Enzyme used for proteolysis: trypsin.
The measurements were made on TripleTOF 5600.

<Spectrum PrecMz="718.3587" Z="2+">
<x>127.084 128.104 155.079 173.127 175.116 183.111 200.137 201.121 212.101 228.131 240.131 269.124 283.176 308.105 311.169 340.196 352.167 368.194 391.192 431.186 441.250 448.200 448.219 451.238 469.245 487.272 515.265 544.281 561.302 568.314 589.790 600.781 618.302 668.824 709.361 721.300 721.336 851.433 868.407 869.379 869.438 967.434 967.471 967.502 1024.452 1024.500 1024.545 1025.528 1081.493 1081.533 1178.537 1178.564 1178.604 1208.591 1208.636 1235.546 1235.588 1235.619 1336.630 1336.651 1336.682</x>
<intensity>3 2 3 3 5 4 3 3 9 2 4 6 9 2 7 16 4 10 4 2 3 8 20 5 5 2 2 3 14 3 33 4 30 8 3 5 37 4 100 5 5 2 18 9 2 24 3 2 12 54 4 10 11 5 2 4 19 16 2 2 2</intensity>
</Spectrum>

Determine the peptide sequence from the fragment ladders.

The precursor ion at m/z 718.3587 carries charge 2+, so its neutral mass is 1434.703 Da.

The y ions, taken from the C-terminus, build up from water plus a proton (19.018):
y1 175.116: +156.098 = R
y3 391.192: +216.076 = a gap, perhaps D + T, or E + S
y4 448.219: +57.027 = G
y5 561.302: +113.083 = L/I
y6 721.336: +160.034 = C(+57.02)
y7 868.407: +147.071 = F
y8 967.471: +99.064 = V
y9 1024.500: +57.029 = G
y10 1081.533: +57.033 = G
y12 1235.588: +154.055 = a gap, perhaps G + P
y13 1336.630: +101.042 = T
From: last y ion; to: whole peptide (MH+); difference: 99.08 = V

b ions, from the N-terminus, starting at a proton (1.007):
b2 201.121: +200.114 = a gap, perhaps L/I + S, or T + V
b 469.245: +268.124 = a gap that this step does not resolve
b 568.314: +99.069 = V

Together the steps give VT<154.055>GGVFC[Carbamidomethyl]LG<216.076>R, with each open stretch written as its mass. L is written for L/I.

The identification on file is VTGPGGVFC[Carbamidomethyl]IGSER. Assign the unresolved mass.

- GP: calculated 154.074, observed 154.055
- SE: calculated 216.075, observed 216.076
Peptide mass: 1434.693 Da (calculated).

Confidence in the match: almost certain
Explained peaks:
ion	m/z
a2	173.13
y1	175.12
b2-H2O	183.11
b2	201.12
b3-H2O	240.13
internal GPGG	269.12
y3	391.19
y4-NH3	431.19
a6	441.25
y4	448.22
b6-H2O	451.24
b6	469.25
y5-NH3	544.28
y5	561.30
b7	568.31
y11^2	589.79
y12^2	618.30
y13^2	668.82
prec-H2O^2	709.36
y6	721.34
y7	868.41
y8	967.47
y9	1024.50
y10	1081.53
y11	1178.56
y12	1235.59
y13	1336.63